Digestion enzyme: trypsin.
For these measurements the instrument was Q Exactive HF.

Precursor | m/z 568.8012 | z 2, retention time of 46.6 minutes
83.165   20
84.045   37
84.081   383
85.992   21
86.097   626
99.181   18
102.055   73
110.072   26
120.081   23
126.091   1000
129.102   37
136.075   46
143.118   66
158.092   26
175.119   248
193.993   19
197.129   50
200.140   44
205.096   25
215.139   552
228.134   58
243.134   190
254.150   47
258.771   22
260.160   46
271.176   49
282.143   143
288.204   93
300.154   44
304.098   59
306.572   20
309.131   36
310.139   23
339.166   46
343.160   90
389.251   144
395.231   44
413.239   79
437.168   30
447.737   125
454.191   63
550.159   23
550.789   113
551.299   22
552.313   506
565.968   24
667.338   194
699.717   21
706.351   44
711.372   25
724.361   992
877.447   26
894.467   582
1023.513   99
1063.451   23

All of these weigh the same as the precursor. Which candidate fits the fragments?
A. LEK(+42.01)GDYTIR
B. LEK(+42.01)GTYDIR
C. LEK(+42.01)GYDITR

Answer: A

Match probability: 99%
Assignments: 175.119 (y1+), 288.204 (y2+), 389.251 (y3+), 552.313 (y4+), 667.338 (y5+), 724.361 (y6+), 894.467 (y7+), 447.737 (y7++), 1023.513 (y8+), 243.134 (b2+), 413.239 (b3+), 158.092 (y1-NH3+), 271.176 (y2-NH3+), 706.351 (y6-H2O+), 877.447 (y7-NH3+), 395.231 (b3-H2O+), 215.139 (a2+), 200.140 (internal K(+42.01)G-CO), 228.134 (internal K(+42.01)G), 282.143 (internal EK(+42.01)-H2O), 300.154 (internal EK(+42.01)), 343.160 (internal K(+42.01)GD), 437.168 (internal GDYT), 84.045 (imm(E-H2O)), 86.097 (imm(L/I)), 102.055 (imm(E)), 126.091 (imm(K(ac)-NH3)), 136.075 (imm(Y)), 143.118 (imm(K(ac)))